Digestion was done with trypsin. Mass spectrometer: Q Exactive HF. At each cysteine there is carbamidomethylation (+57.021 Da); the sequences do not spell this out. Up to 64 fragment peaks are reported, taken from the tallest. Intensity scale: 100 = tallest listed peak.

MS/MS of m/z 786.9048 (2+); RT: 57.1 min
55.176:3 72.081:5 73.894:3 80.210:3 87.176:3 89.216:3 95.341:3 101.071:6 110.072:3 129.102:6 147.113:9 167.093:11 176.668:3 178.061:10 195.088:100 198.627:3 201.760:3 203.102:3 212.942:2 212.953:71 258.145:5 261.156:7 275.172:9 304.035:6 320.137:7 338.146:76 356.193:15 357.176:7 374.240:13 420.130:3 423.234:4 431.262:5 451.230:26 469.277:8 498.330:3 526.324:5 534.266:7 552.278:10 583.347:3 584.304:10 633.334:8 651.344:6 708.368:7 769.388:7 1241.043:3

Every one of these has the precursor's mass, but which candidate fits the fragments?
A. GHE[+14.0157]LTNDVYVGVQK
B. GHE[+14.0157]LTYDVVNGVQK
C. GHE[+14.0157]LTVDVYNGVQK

Answer: C (GHE[+14.0157]LTVDVYNGVQK).

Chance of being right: 90%
Marked peaks: b2 at 195.088; b3 at 338.146; b4 at 451.230; y3 at 374.240; a2 at 167.093; b5 at 552.278; y2 at 275.172; y1 at 147.113; b6-H2O at 633.334; b3-H2O at 320.137; b5-H2O at 534.266; y6 at 708.368; y1-H2O at 129.102; b6 at 651.344; Q immonium at 101.071; y4 at 431.262; y2-NH3 at 258.145; V immonium at 72.081; a4 at 423.234; H immonium at 110.072